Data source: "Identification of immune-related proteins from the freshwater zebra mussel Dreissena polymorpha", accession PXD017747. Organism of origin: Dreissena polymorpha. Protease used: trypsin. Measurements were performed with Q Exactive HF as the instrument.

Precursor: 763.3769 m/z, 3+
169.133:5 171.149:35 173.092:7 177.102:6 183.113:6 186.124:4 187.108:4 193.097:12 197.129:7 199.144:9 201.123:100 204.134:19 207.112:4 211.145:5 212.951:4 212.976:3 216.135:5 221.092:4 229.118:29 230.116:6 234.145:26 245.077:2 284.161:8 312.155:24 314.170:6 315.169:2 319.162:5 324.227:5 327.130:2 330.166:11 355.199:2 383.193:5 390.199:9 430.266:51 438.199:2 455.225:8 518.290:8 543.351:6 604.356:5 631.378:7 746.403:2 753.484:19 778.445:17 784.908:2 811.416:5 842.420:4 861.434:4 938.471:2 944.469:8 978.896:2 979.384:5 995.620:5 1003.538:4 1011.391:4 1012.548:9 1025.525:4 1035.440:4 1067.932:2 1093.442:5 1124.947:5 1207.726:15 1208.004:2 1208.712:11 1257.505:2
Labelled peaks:
* 234.145 = y_2
* 430.266 = y_4
* 543.351 = y_5
* 753.484 = y_7
* 995.620 = y_9
* 604.356 = y_11++
* 784.908 = y_14++
* 842.420 = y_15++
* 944.469 = y_17++
* 229.118 = b_2
* 330.166 = b_3
* 216.135 = y_2-H2O
* 312.155 = b_3-H2O
* 383.193 = b_4-H2O
* 201.123 = a_2
* 169.133 = int PV-CO
* 173.092 = int TA
* 187.108 = int VS
* 197.129 = int PV
* 211.145 = int PL
* 284.161 = int PVS
* 324.227 = int PLL
* 327.130 = int PDN
* 455.225 = int PDNK
Match: DLTAGFDNSC[+57.0215]PDNKPLLPVSK [99%]
PTMs: carbamidomethylation on C10; Monoisotopic mass: 2287.1154 Da; Bond coverage: 11 of 20; Measured neutral mass: 2287.109 Da